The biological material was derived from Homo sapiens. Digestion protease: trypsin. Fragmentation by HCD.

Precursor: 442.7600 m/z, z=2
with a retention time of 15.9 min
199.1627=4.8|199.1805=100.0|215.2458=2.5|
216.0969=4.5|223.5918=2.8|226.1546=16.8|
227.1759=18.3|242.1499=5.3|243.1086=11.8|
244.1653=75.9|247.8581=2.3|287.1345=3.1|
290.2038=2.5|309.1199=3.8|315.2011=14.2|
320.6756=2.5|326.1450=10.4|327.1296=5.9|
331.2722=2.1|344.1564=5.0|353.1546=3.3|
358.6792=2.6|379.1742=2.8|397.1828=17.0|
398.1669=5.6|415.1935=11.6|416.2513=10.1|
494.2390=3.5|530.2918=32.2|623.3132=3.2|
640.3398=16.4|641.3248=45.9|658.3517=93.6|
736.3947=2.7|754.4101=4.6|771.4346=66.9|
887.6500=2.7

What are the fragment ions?
244.1653 is y2 +PK; 315.2011 is y3 +A; 416.2513 is y4 +T; 530.2918 is y5 +N; 658.3517 is y6 +Q; 771.4346 is y7 +L; 227.1759 is b2 +IL; 226.1546 is y2-H2O; 640.3398 is y6-H2O; 641.3248 is y6-NH3; 320.6756 is y6-H2O 2+; 754.4101 is y7-NH3; 199.1805 is a2; 216.0969 is internal NT; 242.1499 is internal LQ; 243.1086 is internal QN; 287.1345 is internal NTA; 326.1450 is internal QNT-H2O; 344.1564 is internal QNT; 415.1935 is internal QNTA

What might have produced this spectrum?
ILQNTAPK
Confidence: 99%

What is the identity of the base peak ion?
The peak at m/z 199.1805 is the ion a2, which here means the first 2 residues (IL), charge 1+, minus CO.

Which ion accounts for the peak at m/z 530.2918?
Identity of m/z 530.2918: y5 - the last 5 residues (NTAPK), charge 1+.